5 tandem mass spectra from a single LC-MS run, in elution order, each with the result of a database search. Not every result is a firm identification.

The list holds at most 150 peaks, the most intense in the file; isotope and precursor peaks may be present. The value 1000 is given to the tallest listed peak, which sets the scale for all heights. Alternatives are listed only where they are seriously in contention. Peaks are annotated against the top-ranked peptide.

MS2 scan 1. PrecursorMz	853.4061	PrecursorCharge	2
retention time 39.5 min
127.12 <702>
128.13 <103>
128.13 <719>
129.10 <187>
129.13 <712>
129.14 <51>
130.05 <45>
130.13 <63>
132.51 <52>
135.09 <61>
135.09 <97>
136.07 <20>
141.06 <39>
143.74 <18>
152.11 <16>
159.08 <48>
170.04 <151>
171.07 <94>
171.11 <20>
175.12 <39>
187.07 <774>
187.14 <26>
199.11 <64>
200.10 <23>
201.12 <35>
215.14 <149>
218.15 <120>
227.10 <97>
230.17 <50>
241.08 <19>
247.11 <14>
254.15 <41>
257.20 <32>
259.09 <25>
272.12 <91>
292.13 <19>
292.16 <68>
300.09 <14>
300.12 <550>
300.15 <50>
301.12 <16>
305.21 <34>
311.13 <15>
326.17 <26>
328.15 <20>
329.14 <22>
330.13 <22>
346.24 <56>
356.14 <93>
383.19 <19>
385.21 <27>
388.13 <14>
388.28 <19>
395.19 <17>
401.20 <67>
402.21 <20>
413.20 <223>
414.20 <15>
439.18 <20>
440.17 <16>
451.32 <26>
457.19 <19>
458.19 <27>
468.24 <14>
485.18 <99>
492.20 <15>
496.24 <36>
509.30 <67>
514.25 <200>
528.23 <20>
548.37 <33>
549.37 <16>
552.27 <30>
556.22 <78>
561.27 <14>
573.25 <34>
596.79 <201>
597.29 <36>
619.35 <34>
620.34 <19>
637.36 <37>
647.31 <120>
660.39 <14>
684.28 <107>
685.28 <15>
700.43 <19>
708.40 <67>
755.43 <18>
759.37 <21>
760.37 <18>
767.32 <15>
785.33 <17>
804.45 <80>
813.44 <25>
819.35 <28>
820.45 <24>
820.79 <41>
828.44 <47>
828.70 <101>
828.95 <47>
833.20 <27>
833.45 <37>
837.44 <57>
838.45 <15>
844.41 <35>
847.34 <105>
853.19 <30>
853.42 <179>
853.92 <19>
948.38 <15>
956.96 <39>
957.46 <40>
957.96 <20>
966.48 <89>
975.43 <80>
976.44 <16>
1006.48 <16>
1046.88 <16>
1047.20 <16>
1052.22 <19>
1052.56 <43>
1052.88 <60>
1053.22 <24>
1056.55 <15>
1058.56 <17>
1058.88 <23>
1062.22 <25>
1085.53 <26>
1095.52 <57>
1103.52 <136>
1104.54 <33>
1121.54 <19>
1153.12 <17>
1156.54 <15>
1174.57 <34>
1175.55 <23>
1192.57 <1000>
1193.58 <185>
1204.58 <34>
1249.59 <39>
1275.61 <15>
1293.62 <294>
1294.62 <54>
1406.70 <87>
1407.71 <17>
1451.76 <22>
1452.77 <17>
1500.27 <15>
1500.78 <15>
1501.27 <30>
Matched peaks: y1 +R (175.12), y11 (1192.57), y11^2 (596.79), y13 +TL (1406.70), b1 +[+42.0106]-Q (171.07), b2 +E (300.12), b4 +TL (514.25), y11-18 (1174.57), y11-17 (1175.55), y14-18^2 (759.37), b4-18 (496.24), a2 (272.12), p-18^2 (844.41), reporter (127.12), reporter (128.13), reporter (128.13), reporter (129.13), reporter (129.14), reporter (130.13), b2+i (301.12), y11^2+i (597.29), y11+i (1193.58), y13+i (1407.71)
Candidate sequences:
1. [+42.0106]-QETLREAGS[+79.9663]IPGLGR 0.70
2. [+42.0106]-QELTREAGS[+79.9663]IPGLGR 0.10
Two adjacent residues could be the other way round.

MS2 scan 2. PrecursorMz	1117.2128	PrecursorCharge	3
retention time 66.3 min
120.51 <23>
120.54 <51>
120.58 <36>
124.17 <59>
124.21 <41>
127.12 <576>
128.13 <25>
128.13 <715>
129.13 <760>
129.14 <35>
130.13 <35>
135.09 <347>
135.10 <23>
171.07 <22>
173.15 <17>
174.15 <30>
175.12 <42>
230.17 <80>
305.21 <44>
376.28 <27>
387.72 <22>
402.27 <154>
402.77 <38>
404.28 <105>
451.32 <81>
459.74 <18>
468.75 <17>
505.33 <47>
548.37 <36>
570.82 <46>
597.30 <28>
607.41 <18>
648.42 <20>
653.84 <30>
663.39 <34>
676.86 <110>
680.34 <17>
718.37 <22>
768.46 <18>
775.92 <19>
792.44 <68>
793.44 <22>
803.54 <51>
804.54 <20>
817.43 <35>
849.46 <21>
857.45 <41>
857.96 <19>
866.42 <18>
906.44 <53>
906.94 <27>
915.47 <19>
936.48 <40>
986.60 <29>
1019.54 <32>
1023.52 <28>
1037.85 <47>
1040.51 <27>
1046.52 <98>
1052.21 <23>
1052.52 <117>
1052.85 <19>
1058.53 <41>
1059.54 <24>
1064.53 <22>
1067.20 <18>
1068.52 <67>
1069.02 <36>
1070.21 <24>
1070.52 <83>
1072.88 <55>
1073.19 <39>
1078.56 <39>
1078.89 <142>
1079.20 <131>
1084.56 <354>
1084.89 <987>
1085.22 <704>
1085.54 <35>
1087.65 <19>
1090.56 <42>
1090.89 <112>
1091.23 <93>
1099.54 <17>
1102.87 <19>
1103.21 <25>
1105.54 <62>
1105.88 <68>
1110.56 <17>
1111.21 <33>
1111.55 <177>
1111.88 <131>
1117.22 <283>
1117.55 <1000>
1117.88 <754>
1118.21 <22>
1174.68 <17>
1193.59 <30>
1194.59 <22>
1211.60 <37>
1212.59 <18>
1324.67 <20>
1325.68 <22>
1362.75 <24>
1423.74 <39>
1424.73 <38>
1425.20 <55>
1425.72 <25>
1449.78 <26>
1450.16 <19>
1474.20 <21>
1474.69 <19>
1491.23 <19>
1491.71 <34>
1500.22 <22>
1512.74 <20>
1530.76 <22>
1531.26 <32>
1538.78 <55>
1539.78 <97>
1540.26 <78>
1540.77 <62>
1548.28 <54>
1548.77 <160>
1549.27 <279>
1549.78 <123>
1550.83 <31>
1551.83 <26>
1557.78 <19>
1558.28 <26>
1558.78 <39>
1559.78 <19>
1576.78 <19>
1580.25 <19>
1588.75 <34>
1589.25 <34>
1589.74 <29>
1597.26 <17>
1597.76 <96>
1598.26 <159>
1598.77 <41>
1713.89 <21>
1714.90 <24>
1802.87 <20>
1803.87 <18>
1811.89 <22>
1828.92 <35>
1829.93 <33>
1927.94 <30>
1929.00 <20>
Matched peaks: y1 +K[+304.2071] (451.32), y2 +R (607.41), y4 +PV (803.54), y4^2 (402.27), y10^2 (680.34), y14 (1811.89), y14^2 (906.44), b1 +[+304.2071]-V (404.28), b2 +T (505.33), b4 +GT (663.39), b5 +E (792.44), b6 +G (849.46), b7 +S (936.48), b8 +S (1023.52), b9 +S (1110.56), b10 +T (1211.60), b11 +L (1324.67), b12 +V (1423.74), b13 +D (1538.78), b15 +YT (1802.87), b26^2 (1450.16), y7-98 (986.60), y8-98 (1087.65), y9-98 (1174.68), y11-98 (1362.75), y12-98 (1449.78), y12-17 (1530.76), y13-98 (1550.83), y13-98^2 (775.92), y14-98 (1713.89), y14-98^2 (857.45), y15-98 (1828.92), b10-18 (1193.59), a1 (376.28), p-98^3 (1084.56), p-18^3 (1111.21), p-17^3 (1111.55), p^3 (1117.22), tag ion (305.21), reporter (127.12), reporter (128.13), reporter (128.13), reporter (129.13), reporter (129.14), reporter (130.13), y4^2+i (402.77), b5+i (793.44), y4+i (804.54), y14-98^2+i (857.96), y14^2+i (906.94), p-98^3+i (1084.89), p-98^3+2i (1085.22), p-17^3+i (1111.88), p^3+i (1117.55), p^3+2i (1117.88), p^3+3i (1118.21), b10-18+i (1194.59), b10+i (1212.59), b11+i (1325.68), b13+i (1539.78), b13+2i (1540.77), y13-98+i (1551.83), y14-98+i (1714.90), b15+i (1803.87), y15-98+i (1829.93)
Candidate sequences:
1. [+304.2071]-VTGTEGSSSTLVDYTSTSSTGGS[+79.9663]PVRK[+304.2071] 0.95

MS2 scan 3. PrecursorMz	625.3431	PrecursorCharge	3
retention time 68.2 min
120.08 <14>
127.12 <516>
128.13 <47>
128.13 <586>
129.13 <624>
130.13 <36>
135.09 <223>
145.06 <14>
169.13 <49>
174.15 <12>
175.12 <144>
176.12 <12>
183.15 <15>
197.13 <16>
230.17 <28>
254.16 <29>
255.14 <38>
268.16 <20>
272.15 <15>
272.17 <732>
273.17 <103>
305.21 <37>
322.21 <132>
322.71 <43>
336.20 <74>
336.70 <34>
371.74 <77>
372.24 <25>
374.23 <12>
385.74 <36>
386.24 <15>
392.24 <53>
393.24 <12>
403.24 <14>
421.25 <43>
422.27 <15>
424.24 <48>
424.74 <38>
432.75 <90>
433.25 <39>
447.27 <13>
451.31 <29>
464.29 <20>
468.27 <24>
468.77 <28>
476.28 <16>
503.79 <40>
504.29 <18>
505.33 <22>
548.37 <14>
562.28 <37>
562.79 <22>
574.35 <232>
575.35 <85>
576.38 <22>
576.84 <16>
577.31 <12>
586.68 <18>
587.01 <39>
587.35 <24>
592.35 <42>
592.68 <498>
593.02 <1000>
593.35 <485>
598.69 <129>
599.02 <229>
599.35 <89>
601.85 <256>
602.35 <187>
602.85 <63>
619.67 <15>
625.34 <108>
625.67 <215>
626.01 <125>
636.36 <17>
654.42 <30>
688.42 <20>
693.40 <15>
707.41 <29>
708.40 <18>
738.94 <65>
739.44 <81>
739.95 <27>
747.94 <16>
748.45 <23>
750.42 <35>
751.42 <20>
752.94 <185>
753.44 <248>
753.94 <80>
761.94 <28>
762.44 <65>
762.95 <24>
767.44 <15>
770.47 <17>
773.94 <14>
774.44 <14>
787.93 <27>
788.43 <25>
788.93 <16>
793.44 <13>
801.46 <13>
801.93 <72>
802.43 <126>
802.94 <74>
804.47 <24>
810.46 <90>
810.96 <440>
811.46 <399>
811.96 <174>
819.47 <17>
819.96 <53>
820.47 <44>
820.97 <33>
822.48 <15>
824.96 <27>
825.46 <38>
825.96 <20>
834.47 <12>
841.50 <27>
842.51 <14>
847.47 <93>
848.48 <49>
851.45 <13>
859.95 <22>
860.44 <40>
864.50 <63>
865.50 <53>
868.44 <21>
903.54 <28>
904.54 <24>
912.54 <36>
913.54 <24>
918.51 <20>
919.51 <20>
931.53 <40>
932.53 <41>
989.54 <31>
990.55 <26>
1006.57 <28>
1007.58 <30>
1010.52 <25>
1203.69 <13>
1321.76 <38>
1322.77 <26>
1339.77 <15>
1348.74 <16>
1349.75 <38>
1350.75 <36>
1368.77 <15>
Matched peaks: y1 +R (175.12), y2 +P (272.17), y6 (767.44), y7 +P (864.50), y7^2 (432.75), y8^2 +A (468.27), y9 +A (1006.57), y9^2 (503.79), y11^2 +PV (601.85), b1 +[+304.2071]-S (392.24), b2 +L (505.33), b5 +S[+79.9663]PV (868.44), b7 +AA (1010.52), b12^2 (801.93), y2-18 (254.16), y2-17 (255.14), y6-17 (750.42), y7-17 (847.47), y7-17^2 (424.24), y8-17 (918.51), y9-17 (989.54), y12-98^2 (636.36), b3-98 (574.35), b5-98 (770.47), b6-98 (841.50), b7-98 (912.54), b11-98^2 (688.42), b12-98^2 (752.94), b13-98^2 (801.46), p-98^3 (592.68), p^3 (625.34), internal PV-28 (169.13), internal PV (197.13), internal PVA (268.16), internal PPLR (464.29), tag ion (305.21), reporter (127.12), reporter (128.13), reporter (128.13), reporter (129.13), reporter (130.13), y1+i (176.12), y2+i (273.17), b1+i (393.24), y7-17^2+i (424.74), y7^2+i (433.25), y8^2+i (468.77), y9^2+i (504.29), b3-98+i (575.35), p-98^3+i (593.02), p-98^3+2i (593.35), y11^2+i (602.35), y11^2+2i (602.85), p^3+i (625.67), p^3+2i (626.01), y6-17+i (751.42), b12-98^2+i (753.44), b12-98^2+2i (753.94), b12^2+i (802.43), b6-98+i (842.51), y7-17+i (848.48), y7+i (865.50), b7-98+i (913.54), y8-17+i (919.51), y9-17+i (990.55), y9+i (1007.58)
Candidate sequences:
1. [+304.2071]-SLS[+79.9663]PVAAPPLREPR 0.99

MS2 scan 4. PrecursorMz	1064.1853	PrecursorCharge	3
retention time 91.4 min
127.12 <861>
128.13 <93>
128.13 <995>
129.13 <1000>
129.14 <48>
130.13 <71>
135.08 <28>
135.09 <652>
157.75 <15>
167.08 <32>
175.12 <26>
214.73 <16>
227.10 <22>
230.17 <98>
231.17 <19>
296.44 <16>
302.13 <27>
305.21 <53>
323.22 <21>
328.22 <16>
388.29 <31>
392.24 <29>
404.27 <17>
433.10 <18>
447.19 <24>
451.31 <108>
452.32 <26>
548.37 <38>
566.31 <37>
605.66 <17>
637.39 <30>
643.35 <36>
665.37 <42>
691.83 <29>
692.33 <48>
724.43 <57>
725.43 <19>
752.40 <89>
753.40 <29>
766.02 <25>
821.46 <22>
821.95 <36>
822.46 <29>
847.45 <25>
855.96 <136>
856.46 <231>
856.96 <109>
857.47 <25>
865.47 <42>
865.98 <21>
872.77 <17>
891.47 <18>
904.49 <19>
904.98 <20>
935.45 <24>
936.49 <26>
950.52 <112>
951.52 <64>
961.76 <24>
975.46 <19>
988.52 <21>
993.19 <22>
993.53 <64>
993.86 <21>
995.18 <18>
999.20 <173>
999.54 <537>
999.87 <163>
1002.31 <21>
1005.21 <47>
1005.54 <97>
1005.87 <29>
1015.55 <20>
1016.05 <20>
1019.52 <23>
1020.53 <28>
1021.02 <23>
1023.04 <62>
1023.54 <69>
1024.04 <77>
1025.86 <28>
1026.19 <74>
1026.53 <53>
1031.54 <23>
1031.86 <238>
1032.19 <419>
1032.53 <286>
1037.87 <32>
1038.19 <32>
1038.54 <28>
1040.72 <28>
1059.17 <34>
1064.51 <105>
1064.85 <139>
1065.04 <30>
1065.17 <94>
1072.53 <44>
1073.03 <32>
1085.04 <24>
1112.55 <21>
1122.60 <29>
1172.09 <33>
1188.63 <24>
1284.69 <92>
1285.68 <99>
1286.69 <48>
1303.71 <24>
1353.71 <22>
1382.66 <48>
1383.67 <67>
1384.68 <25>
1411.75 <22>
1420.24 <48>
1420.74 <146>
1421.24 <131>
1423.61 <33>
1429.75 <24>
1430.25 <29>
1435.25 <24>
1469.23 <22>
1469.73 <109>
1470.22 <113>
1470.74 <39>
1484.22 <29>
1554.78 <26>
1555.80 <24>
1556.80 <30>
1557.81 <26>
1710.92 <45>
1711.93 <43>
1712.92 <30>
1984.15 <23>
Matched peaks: y1 +K[+304.2071] (451.31), y2 +W (637.39), y3 +S (724.43), y5 +PE (950.52), y9 (1382.66), y9^2 (691.83), b1 +[+304.2071]-S (392.24), b3 +SS (566.31), b4 +V (665.37), b5 +S (752.40), b7 +PS (936.49), b10^2 +SWK[+304.2071] (821.46), y9-98 (1284.69), b11-98 (1710.92), b11-98^2 (855.96), b12-98^2 (904.49), b14-98^2 (988.52), p-98^3 (1031.54), tag ion (305.21), reporter (127.12), reporter (128.13), reporter (128.13), reporter (129.13), reporter (129.14), reporter (130.13), y1+i (452.32), y9^2+i (692.33), y3+i (725.43), b5+i (753.40), b10^2+i (821.95), b10^2+2i (822.46), b11-98^2+i (856.46), b11-98^2+2i (856.96), y5+i (951.52), y9+i (1383.67), y9+2i (1384.68), b11-98+i (1711.93), b11-98+2i (1712.92)
Candidate sequences:
1. [+304.2071]-SSSVSPSSWK[+304.2071]S[+79.9663]PPAS[+79.9663]PESWK[+304.2071] 0.95

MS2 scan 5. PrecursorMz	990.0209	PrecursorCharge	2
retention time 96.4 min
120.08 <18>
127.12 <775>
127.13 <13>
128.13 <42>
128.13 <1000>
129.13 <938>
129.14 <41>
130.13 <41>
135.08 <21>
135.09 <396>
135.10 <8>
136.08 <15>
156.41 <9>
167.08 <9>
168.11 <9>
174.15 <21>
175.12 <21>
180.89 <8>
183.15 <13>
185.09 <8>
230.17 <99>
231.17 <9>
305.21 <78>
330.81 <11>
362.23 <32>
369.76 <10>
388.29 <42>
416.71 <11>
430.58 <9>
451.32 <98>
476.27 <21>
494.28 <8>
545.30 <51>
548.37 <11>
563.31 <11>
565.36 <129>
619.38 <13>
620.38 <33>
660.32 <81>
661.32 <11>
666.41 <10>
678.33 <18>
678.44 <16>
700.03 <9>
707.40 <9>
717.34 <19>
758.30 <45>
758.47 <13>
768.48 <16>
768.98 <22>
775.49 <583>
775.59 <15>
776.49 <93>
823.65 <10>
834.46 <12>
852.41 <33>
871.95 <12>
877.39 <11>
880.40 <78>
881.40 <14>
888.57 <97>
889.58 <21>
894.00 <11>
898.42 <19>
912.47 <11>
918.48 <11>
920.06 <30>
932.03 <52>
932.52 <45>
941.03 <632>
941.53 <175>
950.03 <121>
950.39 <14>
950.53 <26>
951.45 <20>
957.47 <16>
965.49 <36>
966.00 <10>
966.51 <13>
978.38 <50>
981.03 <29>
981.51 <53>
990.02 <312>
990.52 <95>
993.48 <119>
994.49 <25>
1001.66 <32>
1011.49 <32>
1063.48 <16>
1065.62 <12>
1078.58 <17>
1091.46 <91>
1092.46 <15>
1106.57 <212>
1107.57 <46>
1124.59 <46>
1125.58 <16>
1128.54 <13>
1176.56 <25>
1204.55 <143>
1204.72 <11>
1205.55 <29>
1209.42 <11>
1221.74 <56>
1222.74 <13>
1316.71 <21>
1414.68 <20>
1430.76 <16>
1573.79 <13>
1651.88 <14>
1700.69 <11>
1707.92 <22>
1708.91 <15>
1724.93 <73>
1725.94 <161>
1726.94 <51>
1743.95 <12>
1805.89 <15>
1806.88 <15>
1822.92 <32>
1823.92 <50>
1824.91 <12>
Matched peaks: y1 +K[+304.2071] (451.32), y2 +N (565.36), y3 +I (678.44), y4 +P (775.49), y5 +I (888.57), y6 +I (1001.66), y8 +GY (1221.74), b1 +[+304.2071]-G (362.23), b2 +N (476.27), b4 +S[+79.9663]D (758.30), b6 +GY (978.38), b7 +I (1091.46), b8 +I (1204.55), b10 +PI (1414.68), y4-17 (758.47), y8-17 (1204.72), b3-98 (545.30), b4-98 (660.32), b5-98 (717.34), b6-98 (880.40), b7-98 (993.48), b8-98 (1106.57), b10-98 (1316.71), a6 (950.39), p-98^2 (941.03), p-17^2 (981.51), p^2 (990.02), immonium Y (136.08), tag ion (305.21), reporter (127.12), reporter (127.13), reporter (128.13), reporter (128.13), reporter (129.13), reporter (129.14), reporter (130.13), b4-98+i (661.32), y4+i (776.49), b6-98+i (881.40), y5+i (889.58), p-98^2+i (941.53), p^2+i (990.52), b7-98+i (994.49), b7+i (1092.46), b8-98+i (1107.57), b8+i (1205.55), y8+i (1222.74)
Candidate sequences:
1. [+304.2071]-GNS[+79.9663]DGYIIPINK[+304.2071] 0.99

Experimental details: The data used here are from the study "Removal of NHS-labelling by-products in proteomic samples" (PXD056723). Species in the dataset: Homo sapiens and Bos taurus. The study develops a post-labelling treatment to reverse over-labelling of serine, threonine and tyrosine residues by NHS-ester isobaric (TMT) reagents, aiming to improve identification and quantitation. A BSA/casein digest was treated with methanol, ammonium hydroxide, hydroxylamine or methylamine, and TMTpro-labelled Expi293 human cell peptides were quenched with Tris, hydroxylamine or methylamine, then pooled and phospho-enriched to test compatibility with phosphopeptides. Sample details: strain: Expi293; material: cell line tryptic peptides; treatment: pooled quench conditions; extract: phosphopeptide enriched (Zr IMAC); pooled channels: Tris, hydroxylamine, methylamine quench. Digestion enzyme: trypsin. Spectra were recorded on Orbitrap Ascend using HCD fragmentation.